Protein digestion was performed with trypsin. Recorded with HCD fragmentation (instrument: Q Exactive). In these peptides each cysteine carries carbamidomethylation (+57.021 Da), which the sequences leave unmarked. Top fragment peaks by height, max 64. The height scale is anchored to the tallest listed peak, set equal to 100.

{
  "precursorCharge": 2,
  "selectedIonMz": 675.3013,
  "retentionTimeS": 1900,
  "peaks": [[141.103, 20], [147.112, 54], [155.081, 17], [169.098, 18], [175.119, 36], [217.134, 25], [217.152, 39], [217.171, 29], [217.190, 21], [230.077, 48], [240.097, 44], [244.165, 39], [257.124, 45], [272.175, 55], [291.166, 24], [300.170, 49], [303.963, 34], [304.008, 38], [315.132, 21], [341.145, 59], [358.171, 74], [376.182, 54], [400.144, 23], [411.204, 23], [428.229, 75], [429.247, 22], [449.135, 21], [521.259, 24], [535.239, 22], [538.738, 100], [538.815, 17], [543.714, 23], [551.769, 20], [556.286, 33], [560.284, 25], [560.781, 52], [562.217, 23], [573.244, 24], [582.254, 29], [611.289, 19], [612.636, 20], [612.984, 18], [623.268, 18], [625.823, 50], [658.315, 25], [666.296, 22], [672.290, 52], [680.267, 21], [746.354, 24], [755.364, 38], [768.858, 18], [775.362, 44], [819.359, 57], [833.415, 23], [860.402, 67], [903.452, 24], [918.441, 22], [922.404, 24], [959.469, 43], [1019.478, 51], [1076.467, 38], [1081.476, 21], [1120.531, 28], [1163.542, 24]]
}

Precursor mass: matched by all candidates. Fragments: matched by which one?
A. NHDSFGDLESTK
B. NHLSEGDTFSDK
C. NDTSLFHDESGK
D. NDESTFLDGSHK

It's C: NDTSLFHDESGK. Compare the matched b and y ions: 1 for A, 1 for B, 8 for C and 4 for D.

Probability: 0.99
Fragment matches: 819.359 is y7; 147.112 is y1; 672.290 is y6; 1019.478 is y9; 230.077 is b2; 1120.531 is y10; 291.166 is y3; 400.144 is b4-18; 666.296 is prec-18^2; 535.239 is y5; 551.769 is y10-18^2